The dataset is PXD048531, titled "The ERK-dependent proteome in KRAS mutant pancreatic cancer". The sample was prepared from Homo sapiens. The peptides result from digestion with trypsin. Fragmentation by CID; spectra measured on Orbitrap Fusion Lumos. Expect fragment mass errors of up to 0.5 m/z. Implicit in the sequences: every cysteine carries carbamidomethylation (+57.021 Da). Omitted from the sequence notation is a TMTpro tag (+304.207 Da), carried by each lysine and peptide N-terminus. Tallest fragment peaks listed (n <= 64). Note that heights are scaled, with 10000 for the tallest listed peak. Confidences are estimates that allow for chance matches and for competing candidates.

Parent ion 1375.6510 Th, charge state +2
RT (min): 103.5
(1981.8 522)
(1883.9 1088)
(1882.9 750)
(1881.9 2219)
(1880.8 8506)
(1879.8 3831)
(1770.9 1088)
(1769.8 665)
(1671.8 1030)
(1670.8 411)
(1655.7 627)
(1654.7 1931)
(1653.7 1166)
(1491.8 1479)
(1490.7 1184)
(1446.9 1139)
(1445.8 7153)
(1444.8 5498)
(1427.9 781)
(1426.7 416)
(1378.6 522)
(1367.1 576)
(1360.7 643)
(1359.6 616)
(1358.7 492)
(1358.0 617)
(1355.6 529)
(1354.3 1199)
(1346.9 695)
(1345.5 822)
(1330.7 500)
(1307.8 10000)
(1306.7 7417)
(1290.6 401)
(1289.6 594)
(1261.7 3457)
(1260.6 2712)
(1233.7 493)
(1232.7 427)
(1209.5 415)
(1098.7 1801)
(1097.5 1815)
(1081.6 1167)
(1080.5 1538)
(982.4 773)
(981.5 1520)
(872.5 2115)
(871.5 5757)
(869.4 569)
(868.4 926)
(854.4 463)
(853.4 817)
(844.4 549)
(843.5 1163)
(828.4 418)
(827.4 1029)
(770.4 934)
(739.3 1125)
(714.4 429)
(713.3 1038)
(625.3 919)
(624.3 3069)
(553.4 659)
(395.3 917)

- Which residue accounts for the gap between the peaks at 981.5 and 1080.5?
  Subtraction gives 99.0, which matches the residue mass of valine (V) (99.1).

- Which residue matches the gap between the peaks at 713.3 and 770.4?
  With a residue mass of 57.0, glycine (G) matches the gap of 57.1.

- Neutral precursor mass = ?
  M = (m/z − 1.00728) × 2 = 2749.287 Da.

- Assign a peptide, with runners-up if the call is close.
  TFCGTPEYLAPEVLEDNDYGR [0.99]

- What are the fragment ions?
  y3 (395.3); y5 (624.3); y6 (739.3); y7 (868.4); y8 (981.5); y9 (1080.5); y10 (1209.5); y11 (1306.7); y13 (1490.7); y14 (1653.7); y14^2 (827.4); y16 (1879.8); b2 (553.4); b3 (713.3); b4 (770.4); b5 (871.5); b7 (1097.5); b8 (1260.6); b10 (1444.8); b12 (1670.8); b13 (1769.8); y11-NH3 (1289.6); y12-H2O (1359.6); y12-NH3 (1360.7); b5-H2O (853.4); b9-H2O (1355.6); b10-H2O (1426.7); a5 (843.5); a8 (1232.7); y5 13C (625.3); b3 13C (714.4); y7 13C (869.4); b5 13C (872.5); y8 13C (982.4); y9 13C (1081.6); y11-NH3 13C (1290.6)

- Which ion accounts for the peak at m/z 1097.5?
  m/z 1097.5: b7, the first 7 residues (TFCGTPE), charge 1+.

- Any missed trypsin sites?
  None.

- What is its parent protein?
  RAC-beta serine/threonine-protein kinase (AKT2, P31751), residues 309 to 329 (not unique: other genes encoding it, 2).